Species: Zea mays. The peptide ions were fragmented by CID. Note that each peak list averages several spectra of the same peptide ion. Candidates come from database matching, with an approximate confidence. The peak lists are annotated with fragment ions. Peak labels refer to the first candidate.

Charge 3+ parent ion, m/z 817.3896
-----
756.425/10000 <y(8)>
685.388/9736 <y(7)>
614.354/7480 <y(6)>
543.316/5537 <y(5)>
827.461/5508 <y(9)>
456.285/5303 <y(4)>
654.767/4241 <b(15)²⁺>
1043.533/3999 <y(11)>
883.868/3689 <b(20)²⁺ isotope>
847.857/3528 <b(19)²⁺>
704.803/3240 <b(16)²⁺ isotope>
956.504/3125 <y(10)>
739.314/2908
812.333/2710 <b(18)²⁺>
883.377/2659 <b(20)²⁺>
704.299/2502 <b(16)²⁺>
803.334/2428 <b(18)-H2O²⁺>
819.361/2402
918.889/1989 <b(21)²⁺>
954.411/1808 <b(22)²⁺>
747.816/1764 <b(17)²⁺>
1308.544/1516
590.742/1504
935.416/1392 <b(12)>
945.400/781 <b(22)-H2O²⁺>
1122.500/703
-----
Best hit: APHTTAGGGGGAEDEVSEAAAASPALR
Posterior probability: 90%
Elemental formula: C100H160N32O40
Residues the ladder does not order: A1-A12, E13-E15, P24-R27